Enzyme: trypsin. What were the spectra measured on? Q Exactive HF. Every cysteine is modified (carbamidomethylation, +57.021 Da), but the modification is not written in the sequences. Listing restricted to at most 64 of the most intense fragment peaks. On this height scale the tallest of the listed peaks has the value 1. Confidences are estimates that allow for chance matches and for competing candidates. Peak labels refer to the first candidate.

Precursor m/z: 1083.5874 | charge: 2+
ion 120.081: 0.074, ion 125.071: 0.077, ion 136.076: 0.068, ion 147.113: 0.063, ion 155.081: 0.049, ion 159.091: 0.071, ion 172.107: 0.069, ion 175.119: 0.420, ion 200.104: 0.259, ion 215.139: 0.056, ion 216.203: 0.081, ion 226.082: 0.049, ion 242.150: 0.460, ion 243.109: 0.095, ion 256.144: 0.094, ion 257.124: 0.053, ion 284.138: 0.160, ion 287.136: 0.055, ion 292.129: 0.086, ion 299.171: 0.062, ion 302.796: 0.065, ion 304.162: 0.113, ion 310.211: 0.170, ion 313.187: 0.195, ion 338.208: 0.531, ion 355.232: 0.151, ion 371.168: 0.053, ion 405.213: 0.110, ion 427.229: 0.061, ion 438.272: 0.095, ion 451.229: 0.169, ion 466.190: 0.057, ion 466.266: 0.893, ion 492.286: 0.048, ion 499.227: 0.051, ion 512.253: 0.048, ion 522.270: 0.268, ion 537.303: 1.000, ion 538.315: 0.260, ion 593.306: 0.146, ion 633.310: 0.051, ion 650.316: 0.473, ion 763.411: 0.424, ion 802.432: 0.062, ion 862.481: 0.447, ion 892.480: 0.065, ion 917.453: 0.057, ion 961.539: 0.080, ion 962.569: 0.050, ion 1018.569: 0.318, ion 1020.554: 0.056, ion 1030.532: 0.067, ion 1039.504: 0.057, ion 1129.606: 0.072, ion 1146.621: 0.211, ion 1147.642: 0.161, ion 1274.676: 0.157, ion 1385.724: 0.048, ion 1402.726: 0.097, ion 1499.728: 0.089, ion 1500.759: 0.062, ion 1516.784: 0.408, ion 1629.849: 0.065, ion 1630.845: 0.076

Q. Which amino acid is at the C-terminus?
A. Arginine, i.e. R.

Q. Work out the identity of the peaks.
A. y1 +R (175.119); y2 +E (304.162); y3 +F (451.229); y4 +A (522.270); y5 +A (593.306); y6 +G (650.316); y7 +L (763.411); y8 +V (862.481); y9 +V (961.539); y10 +G (1018.569); y11 +Q (1146.621); y12 +Q (1274.676); y13 +Q (1402.726); y14 +N (1516.784); y15 +I (1629.849); b3 +[Gln->pyro-Glu]-QLI (338.208); b4 +Q (466.266); b5 +A (537.303); b8 +INQ (892.480); b9 +Q (1020.554); y2-NH3 (287.136); y6-NH3 (633.310); y11-NH3 (1129.606); y13-NH3 (1385.724); a3 (310.211); a4 (438.272); int. QA-CO (172.107); int. QA (200.104); int. IQ (242.150); int. NQ (243.109); int. QQ (257.124); int. AIN (299.171); int. IQA (313.187); int. LIQ (355.232); int. NQQ (371.168); int. QAIN (427.229); int. NQQQ (499.227); F immonium (120.081); y15 M+1 (1630.845)

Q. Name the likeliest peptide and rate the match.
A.
* [Gln->pyro-Glu]-QLIQAINQQQGVVLGAAFER [very strong]

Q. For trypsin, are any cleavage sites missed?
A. No, none.

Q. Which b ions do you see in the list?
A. b3, b4, b5, b8 and b9.